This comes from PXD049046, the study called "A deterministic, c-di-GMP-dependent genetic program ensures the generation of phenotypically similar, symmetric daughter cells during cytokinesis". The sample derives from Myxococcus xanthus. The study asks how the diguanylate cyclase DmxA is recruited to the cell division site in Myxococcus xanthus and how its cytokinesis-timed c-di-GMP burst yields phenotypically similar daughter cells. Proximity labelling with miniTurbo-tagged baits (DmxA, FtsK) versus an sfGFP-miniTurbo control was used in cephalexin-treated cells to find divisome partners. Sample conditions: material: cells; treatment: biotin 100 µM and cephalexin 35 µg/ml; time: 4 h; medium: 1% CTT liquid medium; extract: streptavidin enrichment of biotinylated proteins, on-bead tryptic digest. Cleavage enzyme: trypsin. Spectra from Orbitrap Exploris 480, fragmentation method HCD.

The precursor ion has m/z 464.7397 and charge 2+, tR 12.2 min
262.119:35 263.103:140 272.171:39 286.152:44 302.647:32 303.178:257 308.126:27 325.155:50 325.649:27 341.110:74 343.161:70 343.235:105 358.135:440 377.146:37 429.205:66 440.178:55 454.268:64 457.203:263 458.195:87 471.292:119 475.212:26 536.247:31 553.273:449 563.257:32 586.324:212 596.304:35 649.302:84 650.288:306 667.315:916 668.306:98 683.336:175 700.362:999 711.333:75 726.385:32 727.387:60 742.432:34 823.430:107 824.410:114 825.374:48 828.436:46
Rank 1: DLNDQVPK - 0.99
Modifications: none
Calculated mass: 927.4662 Da
Bond coverage: 4 of 7
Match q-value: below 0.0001
Measured neutral mass: 927.465 Da
Residues the ladder does not order: D1-L2, V6-K8
Assigned peaks: 325.155: b3-H2O | 343.161: b3 | 343.235: y3 | 358.135: int NDQ | 440.178: b4-H2O | 454.268: y4-NH3 | 457.203: int NDQV | 471.292: y4 | 586.324: y5 | 683.336: y6-NH3 | 700.362: y6
Probable co-eluting peptide: DFNSYGAR [z=2] - 263.103: b2 | 303.178: y3 | 377.146: b3 | 553.273: y5 | 667.315: y6